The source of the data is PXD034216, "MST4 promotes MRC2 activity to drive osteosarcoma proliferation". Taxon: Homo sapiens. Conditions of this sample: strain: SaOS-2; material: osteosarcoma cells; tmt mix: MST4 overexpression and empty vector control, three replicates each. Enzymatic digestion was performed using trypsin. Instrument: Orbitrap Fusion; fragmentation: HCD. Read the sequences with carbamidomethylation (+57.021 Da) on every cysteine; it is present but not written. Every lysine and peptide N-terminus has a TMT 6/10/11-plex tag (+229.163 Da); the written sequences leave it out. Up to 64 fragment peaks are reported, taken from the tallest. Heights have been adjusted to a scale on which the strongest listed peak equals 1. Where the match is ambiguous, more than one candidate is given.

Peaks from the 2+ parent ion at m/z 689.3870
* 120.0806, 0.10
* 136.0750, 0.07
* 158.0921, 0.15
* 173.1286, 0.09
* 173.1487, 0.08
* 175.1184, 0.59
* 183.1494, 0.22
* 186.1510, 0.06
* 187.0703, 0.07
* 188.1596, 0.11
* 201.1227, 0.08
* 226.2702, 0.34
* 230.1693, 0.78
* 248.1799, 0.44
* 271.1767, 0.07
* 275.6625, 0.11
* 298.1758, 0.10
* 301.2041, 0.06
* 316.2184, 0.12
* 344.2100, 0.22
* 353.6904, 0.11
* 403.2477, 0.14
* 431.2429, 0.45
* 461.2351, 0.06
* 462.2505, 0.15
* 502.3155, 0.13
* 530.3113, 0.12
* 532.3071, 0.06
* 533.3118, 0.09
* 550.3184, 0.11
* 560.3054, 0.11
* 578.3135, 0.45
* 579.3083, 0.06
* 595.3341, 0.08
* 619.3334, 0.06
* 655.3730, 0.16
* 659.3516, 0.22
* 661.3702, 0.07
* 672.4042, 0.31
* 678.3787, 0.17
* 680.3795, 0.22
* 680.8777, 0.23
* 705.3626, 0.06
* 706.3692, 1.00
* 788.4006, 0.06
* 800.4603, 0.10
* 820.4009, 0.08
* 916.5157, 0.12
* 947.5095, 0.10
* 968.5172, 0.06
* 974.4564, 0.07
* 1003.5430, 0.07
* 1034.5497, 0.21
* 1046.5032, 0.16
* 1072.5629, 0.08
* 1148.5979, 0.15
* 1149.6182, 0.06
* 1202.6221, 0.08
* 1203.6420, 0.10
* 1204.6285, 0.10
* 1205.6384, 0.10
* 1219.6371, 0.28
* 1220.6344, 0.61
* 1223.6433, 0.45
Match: NSFQPISSLR, firm
Modified residues: only the fixed ones; Theoretical neutral mass: 1376.7615 Da; Error: -1.5 ppm; Bond coverage: 7 of 9; Source protein: RNA-binding protein 10 (RBM10, P98175); Residues: 671-680; Species: Homo sapiens; Observed mass: 1376.759 Da; Order not shown by the fragments: P5-I6, S8-L9
Peak labels: y1 +R at 175.1184 | y6 at 672.4042 | y7 +Q at 800.4603 | y9 +SF at 1034.5497 | b1 +N at 344.2100 | b2 +S at 431.2429 | b3 +F at 578.3135 | b4 +Q at 706.3692 | b6 +PI at 916.5157 | b7 +S at 1003.5430 | b9 +SL at 1203.6420 | y1-17 at 158.0921 | y2-17 at 271.1767 | y6-17 at 655.3730 | b3-18 at 560.3054 | b8-18 at 1072.5629 | a1 at 316.2184 | a2 at 403.2477 | a3 at 550.3184 | a4 at 678.3787 | p-18^2 at 680.3795 | p-17^2 at 680.8777 | int. IS-28 at 173.1286 | int. IS at 201.1227 | int. PIS at 298.1758 | F immonium at 120.0806 | whole tag at 230.1693